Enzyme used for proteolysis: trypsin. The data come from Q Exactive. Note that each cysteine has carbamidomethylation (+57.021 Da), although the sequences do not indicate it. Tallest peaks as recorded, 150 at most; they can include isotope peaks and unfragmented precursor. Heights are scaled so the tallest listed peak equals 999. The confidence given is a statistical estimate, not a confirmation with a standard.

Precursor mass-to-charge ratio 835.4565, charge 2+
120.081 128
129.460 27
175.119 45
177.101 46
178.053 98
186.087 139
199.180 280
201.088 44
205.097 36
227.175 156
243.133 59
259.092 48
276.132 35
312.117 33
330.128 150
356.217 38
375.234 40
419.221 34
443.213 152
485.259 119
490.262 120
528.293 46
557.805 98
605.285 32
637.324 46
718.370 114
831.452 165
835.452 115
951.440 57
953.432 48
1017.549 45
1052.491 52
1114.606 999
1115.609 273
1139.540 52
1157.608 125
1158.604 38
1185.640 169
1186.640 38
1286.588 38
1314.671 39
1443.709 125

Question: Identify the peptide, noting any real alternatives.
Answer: {"IIEEAPSVLLDDVTR": "99%"}

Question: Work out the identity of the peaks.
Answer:
m/z 175.12: y1
m/z 199.18: a2
m/z 201.09: internal EA
m/z 227.18: b2
m/z 243.13: internal IE
m/z 259.09: internal EE
m/z 312.12: internal EEA-H2O
m/z 330.13: internal EEA
m/z 356.22: b3
m/z 375.23: y3
m/z 443.21: internal IEEA
m/z 485.26: b4
m/z 490.26: y4
m/z 557.81: y10 2+
m/z 605.29: y5
m/z 718.37: y6
m/z 831.45: y7
m/z 835.45: prec 2+
m/z 1017.55: y9
m/z 1114.61: y10
m/z 1115.61: y10 iso1
m/z 1185.64: y11
m/z 1186.64: y11 iso1
m/z 1314.67: y12
m/z 1443.71: y13
Likely interfering peptide: GFAEAESDGIIQFSTGGAEFASGQK (3+), giving b2 205.10, b3 276.13, y4 419.22, y6 637.32, y11 1052.49, y13 1286.59